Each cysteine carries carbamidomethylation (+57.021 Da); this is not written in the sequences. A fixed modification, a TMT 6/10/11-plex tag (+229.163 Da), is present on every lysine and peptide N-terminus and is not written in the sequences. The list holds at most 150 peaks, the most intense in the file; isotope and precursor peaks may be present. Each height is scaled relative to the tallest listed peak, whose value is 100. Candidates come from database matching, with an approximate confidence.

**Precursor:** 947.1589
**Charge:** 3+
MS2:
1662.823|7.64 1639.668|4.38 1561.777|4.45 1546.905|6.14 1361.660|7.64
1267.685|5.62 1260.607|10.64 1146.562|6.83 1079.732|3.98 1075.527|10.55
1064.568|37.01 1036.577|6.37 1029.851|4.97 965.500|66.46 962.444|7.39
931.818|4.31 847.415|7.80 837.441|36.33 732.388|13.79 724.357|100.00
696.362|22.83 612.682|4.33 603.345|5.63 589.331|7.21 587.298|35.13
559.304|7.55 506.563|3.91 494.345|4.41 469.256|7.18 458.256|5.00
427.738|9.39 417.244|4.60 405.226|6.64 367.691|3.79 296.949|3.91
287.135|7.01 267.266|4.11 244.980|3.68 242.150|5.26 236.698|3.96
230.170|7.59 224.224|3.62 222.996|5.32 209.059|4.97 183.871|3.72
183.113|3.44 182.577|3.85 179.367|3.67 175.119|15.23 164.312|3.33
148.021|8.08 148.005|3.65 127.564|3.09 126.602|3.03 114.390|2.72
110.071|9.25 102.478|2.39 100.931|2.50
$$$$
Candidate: NNEHIQVITSLTNALDDESVIER
Estimated confidence: 0.99
Modifications: only the fixed ones
Elemental formula: C117[13C]4H200N33[15N]O44
Theoretical neutral mass: 2838.4562 Da
Residues whose order the peaks leave open: N1-N2, S10-L11, S19-V20, I21-E22
Fragment ions: 110.071 immonium H, 175.119 y1, 230.170 whole tag, 242.150 int IQ, 287.135 y2-NH3, 417.244 y3, 458.256 b2, 559.304 a3, 587.298 b3, 589.331 b8²⁺, 603.345 y5, 696.362 a4, 724.357 b4, 732.388 y6, 837.441 b5, 847.415 y7, 962.444 y8, 965.500 b6, 1036.577 a7, 1064.568 b7, 1075.527 y9, 1146.562 y10, 1260.607 y11, 1361.660 y12, 1561.777 y14, 1662.823 y15

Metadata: The enzyme used for digestion was trypsin. The peptides were measured on Orbitrap Fusion Lumos.